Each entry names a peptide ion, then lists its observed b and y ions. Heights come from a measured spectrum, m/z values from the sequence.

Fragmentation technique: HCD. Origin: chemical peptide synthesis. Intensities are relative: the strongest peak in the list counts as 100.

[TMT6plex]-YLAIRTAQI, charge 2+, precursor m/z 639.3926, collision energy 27
```
132.10   2 y1+
260.16   19 y2+
393.23   61 b1+
423.77   31 b5++
474.30   19 b6++
506.32   30 b2+
509.82   14 b7++
573.85   100 b8++
577.35   27 b3+
588.35   7 y5+
701.43   12 y6+
772.47   23 y7+
885.55   37 y8+
```

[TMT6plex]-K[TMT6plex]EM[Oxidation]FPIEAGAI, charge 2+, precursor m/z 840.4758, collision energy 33
```
132.10   7 y1+
203.14   6 y2+
260.16   2 y3+
331.20   1 y4+
460.24   2 y5+
554.32   20 b5++
587.43   6 b1+
610.86   45 b6++
670.38   8 y7+
675.38   100 b7++
710.90   55 b8++
716.47   6 b2+
739.41   76 b9++
774.93   40 b10++
817.45   2 y8+
863.51   7 b3+
1010.57   11 b4+
1220.71   5 b6+
1349.75   3 b7+
```

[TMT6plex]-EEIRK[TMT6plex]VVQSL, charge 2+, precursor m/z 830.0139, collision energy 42
```
132.10   6 y1+
219.13   9 y2+
359.21   100 b1+
488.26   69 b2+
529.85   8 y7++
557.85   29 b5++
586.39   38 y8++
601.34   28 b3+
607.39   44 b6++
656.92   37 b7++
720.95   47 b8++
757.44   42 b4+
764.47   16 b9++
902.59   16 y6+
1058.69   11 y7+
1171.77   21 y8+
```

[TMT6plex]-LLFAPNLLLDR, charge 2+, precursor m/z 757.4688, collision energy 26
```
175.12   100 y1+
290.15   4 y2+
343.25   80 b1+
403.23   3 y3+
456.34   70 b2+
516.31   3 y4+
603.41   39 b3+
629.40   2 y5+
674.44   51 b4+
743.44   2 y6+
840.49   38 y7+
885.54   11 b6+
911.53   28 y8+
998.62   12 b7+
1058.60   47 y9+
1111.71   10 b8+
1171.68   47 y10+
1224.79   4 b9+
1339.82   43 b10+
```

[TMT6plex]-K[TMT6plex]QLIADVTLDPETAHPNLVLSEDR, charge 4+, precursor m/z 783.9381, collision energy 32
```
175.12   20 y1+
290.15   10 y2+
294.22   3 b1++
358.25   5 b2++
414.79   9 b3++
471.33   12 b4++
506.22   3 y4+
506.85   6 b5++
521.78   2 y9++
564.36   51 b6++
587.43   4 b1+
590.31   3 y10++
613.90   16 b7++
619.30   7 y5+
664.42   18 b8++
676.35   4 y12++
697.73   3 b15+++
718.37   5 y6+
720.96   7 b9++
778.48   100 b10++
789.40   27 y14++
805.79   2 b18+++
831.46   5 y7+
846.91   3 y15++
891.52   5 b12++
941.65   3 b4+
942.05   3 b13++
945.50   6 y8+
977.57   2 b14++
1042.55   62 y9+
1096.55   3 y20++
1127.72   4 b6+
1179.61   8 y10+
1226.79   3 b7+
1250.65   3 y11+
1351.70   2 y12+
1555.95   4 b10+
```